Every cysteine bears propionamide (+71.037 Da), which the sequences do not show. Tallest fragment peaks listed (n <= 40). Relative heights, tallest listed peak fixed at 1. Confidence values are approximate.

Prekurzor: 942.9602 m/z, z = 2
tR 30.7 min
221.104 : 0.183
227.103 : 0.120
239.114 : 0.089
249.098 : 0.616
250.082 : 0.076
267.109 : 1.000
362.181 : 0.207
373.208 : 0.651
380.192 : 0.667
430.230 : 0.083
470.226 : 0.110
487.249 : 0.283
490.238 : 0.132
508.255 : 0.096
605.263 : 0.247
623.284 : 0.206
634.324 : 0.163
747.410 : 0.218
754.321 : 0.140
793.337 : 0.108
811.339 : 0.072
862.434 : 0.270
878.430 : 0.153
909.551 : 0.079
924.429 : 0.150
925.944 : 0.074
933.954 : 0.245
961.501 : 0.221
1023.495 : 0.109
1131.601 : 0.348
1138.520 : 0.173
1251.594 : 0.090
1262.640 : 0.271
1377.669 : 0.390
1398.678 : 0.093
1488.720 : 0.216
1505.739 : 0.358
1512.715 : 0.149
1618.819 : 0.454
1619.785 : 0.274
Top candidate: EHLQDMGLVDLFNPEK, probability 99%
Elemental formula: C83H129N21O27S; Error: -1.5 ppm; Backbone bonds with an ion: 13 of 15
Peak assignments:
- 267.109: b2
- 380.192: b3
- 373.208: y3
- 249.098: b2-H2O
- 1618.819: y14
- 1377.669: y12
- 1505.739: y13
- 1131.601: y10
- 487.249: y4
- 1262.640: y11
- 862.434: y7
- 605.263: b5-H2O
- 933.954: prec-H2O++
- 961.501: y8
- 747.410: y6
- 1488.720: y13-NH3
- 362.181: b3-H2O
- 623.284: b5
- 1138.520: b10
- 634.324: y5
- 878.430: y15++
- 924.429: b8
- 1512.715: b13
- 754.321: b6
- 490.238: b4-H2O
- 227.103: int PE
- 470.226: y4-NH3
- 1023.495: b9
- 793.337: b7-H2O
- 508.255: b4
- 1398.678: b12
- 1251.594: b11
- 239.114: a2
- 811.339: b7

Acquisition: Proteolysis: trypsin. Instrument = Orbitrap Exploris 240; fragmentation = HCD.